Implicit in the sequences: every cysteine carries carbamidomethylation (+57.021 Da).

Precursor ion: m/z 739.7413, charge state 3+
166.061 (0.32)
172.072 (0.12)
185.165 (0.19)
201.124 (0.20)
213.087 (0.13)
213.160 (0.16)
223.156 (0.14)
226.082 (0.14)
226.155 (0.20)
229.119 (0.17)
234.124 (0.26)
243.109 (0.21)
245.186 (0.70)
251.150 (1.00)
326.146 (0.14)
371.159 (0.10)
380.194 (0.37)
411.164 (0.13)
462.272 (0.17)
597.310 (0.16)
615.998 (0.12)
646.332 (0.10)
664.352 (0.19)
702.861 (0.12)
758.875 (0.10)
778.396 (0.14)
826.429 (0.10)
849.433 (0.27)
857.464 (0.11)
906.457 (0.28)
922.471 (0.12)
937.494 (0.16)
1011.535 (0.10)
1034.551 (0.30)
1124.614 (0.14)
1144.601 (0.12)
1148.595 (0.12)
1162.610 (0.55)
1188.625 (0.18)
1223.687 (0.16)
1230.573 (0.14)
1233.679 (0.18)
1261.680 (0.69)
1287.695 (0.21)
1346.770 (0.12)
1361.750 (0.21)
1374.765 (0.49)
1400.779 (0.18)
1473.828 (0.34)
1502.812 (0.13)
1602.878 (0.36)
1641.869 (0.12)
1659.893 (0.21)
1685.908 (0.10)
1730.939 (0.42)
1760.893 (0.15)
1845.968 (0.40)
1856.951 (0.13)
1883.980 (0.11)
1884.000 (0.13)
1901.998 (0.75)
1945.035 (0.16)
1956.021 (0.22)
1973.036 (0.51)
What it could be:
#1 IHEQRNAGKQVLVEGANGALL | 99%
Molecular formula: C95H161N31O30; Calculated mass: 2216.2026 Da; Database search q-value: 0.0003; Organism: Caenorhabditis elegans
Annotation:
166.061 (0.32) (?)
172.072 (0.12) (int(NG))
185.165 (0.19) (int(VL-28))
201.124 (0.20) (int(VE-28))
213.087 (0.13) (?)
213.160 (0.16) (int(VL))
223.156 (0.14) (a2)
226.082 (0.14) (?)
226.155 (0.20) (?)
229.119 (0.17) (int(VE))
234.124 (0.26) (?)
243.109 (0.21) (int(NAG))
245.186 (0.70) (y2)
251.150 (1.00) (b2)
326.146 (0.14) (?)
371.159 (0.10) (?)
380.194 (0.37) (b3)
411.164 (0.13) (?)
462.272 (0.17) (?)
597.310 (0.16) (?)
615.998 (0.12) (?)
646.332 (0.10) (?)
664.352 (0.19) (b5)
702.861 (0.12) (?)
758.875 (0.10) (?)
778.396 (0.14) (b6)
826.429 (0.10) (y9-17)
849.433 (0.27) (b7)
857.464 (0.11) (b16-17^2)
906.457 (0.28) (b8)
922.471 (0.12) (?)
937.494 (0.16) (?)
1011.535 (0.10) (?)
1034.551 (0.30) (b9)
1124.614 (0.14) (?)
1144.601 (0.12) (b10-18)
1148.595 (0.12) (?)
1162.610 (0.55) (b10)
1188.625 (0.18) (?)
1223.687 (0.16) (?)
1230.573 (0.14) (?)
1233.679 (0.18) (a11)
1261.680 (0.69) (b11)
1287.695 (0.21) (?)
1346.770 (0.12) (a12)
1361.750 (0.21) (?)
1374.765 (0.49) (b12)
1400.779 (0.18) (?)
1473.828 (0.34) (b13)
1502.812 (0.13) (?)
1602.878 (0.36) (b14)
1641.869 (0.12) (?)
1659.893 (0.21) (b15)
1685.908 (0.10) (?)
1730.939 (0.42) (b16)
1760.893 (0.15) (?)
1845.968 (0.40) (?)
1856.951 (0.13) (?)
1883.980 (0.11) (b18-18)
1884.000 (0.13) (?)
1901.998 (0.75) (b18)
1945.035 (0.16) (a19)
1956.021 (0.22) (b19-17)
1973.036 (0.51) (b19)

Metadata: The sample derives from Caenorhabditis elegans. Experimental condition: strain: syp-4::ha(ie29); gfp::cosa-1(meIs8); genotype: HA-tagged SYP-4, GFP-tagged COSA-1; material: meiotic nuclei from germline; time: young adult (48 hours after L1); medium: peptone-enriched nematode growth medium with E. coli OP50; treatment: bait: anti-HA antibody (SYP-4::HA); extract: anti-HA immunoprecipitation, in-gel digestion. The protease here was chymotrypsin.